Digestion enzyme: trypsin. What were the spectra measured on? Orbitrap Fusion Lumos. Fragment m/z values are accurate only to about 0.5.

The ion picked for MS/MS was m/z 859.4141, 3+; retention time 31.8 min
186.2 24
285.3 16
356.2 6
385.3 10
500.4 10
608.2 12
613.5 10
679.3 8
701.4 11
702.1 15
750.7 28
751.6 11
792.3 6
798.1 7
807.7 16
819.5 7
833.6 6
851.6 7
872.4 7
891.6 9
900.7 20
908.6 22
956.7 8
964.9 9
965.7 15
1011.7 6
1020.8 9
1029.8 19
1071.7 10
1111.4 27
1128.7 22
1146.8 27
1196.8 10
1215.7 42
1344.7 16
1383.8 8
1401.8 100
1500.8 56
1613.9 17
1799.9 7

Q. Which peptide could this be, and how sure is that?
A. {"GQVAYEEGEIVGESGYGTHIDRPI": "firm"}

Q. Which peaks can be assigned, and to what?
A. 186.2 b2, 285.3 b3, 356.2 b4, 385.3 y3, 500.4 y4, 613.5 y5, 701.4 y13^2, 750.7 y6 or y14^2, 798.1 y22^3, 807.7 y15^2, 833.6 y7-H2O, 851.6 y7, 872.4 y16^2, 891.6 y8-NH3 or y17-H2O^2, 900.7 y17^2, 908.6 y8, 964.9 y18^2, 1020.8 y19-H2O^2, 1029.8 y19^2, 1071.7 y9, 1111.4 y20^2, 1128.7 y10, 1146.8 y21^2, 1215.7 y11, 1344.7 y12, 1383.8 y13-H2O, 1401.8 y13, 1500.8 y14, 1613.9 y15, 1799.9 y17

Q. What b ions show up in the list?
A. b2, b3 and b4.

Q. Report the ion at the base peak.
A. That's y13 at m/z 1401.8, in other words the last 13 residues (GESGYGTHIDRPI), charge 1+.

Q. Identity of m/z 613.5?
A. The peak at m/z 613.5 is the ion y5, which here means the last 5 residues (IDRPI), charge 1+.

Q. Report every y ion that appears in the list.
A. y3, y4, y5, y7, y8, y9, y10, y11, y12, y13, y14, y15, y16, y17, y18, y19, y20, y21 and y22.